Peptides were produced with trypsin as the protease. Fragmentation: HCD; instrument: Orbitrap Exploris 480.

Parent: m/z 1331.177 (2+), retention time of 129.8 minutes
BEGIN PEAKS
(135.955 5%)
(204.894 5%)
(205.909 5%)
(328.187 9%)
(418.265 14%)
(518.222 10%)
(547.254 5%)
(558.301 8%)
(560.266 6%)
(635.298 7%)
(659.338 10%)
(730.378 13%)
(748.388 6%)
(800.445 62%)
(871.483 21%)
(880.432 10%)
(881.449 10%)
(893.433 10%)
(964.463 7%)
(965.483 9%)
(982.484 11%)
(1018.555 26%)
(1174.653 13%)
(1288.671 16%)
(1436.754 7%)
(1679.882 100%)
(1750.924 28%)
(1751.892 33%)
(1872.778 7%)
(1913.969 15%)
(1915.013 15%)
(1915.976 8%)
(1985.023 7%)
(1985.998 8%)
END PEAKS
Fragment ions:
y4: 418.265
y8: 800.445
y9 +A: 871.483
y10 +F: 1018.555
y12 +GV: 1174.653
y13 +N: 1288.671
y16 +PFF: 1679.882
y17 +A: 1750.924
y18 +Y: 1913.969
y19 +A: 1985.023
b3 +VID: 328.187
b7: 748.388
b9 +YA: 982.484
b5-H2O: 558.301
b6-H2O: 659.338
b7-H2O: 730.378
b8-H2O: 893.433
b9-H2O: 964.463
Putative peptide: VIDFTTAYAPFFNGVFAPADVSIAK
How sure: high
Mods: none; Intensity explained: 72%; Cleavages seen: 11 of 24; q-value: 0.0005; Residues whose order the peaks leave open: V1-D3, F4-T6, P10-F12, G14-V15, P18-V21, S22-K25